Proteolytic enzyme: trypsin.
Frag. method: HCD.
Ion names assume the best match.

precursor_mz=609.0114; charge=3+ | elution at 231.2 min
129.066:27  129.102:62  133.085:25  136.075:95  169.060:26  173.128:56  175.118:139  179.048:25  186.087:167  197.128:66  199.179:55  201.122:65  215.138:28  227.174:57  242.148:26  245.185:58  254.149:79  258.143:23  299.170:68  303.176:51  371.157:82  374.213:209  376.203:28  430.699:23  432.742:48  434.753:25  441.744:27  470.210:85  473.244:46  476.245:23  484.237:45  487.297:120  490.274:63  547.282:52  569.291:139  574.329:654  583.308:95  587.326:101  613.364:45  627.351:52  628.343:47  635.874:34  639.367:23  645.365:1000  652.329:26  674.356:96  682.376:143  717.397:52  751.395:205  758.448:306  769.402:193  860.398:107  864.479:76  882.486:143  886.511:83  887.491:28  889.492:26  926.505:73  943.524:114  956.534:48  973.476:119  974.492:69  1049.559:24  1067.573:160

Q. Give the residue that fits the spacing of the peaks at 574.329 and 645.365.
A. The gap is 71.036, which matches alanine (A), residue mass 71.037.

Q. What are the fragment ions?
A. int(SI-28) = 173.128 | y1 = 175.118 | int(GQ) = 186.087 | int(SI) = 201.122 | int(QL) = 242.148 | int(SIG) = 258.143 | int(IGQ) = 299.170 | y2 = 303.176 | int(PSGE) = 371.157 | y3 = 374.213 | y8-18(2+) = 434.753 | b5 = 484.237 | y4 = 487.297 | int(PSGEVV) = 569.291 | y5 = 574.329 | b6 = 583.308 | y6-18 = 627.351 | y6-17 = 628.343 | y6 = 645.365 | b7 = 682.376 | b8-18 = 751.395 | y7 = 758.448 | b8 = 769.402 | b9-18 = 864.479 | b9 = 882.486 | y8 = 886.511 | y9-17 = 926.505 | y9 = 943.524 | b11-18 = 1049.559 | b11 = 1067.573

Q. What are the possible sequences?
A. LPSGEVVSIGQLASLAQR
Reliability: 99%

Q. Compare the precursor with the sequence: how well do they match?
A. Using the theoretical m/z of 609.0108, one obtains an error of +1.0 ppm.

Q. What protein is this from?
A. Helicase SRCAP (SRCAP, Q6ZRS2), residues 1179 to 1196.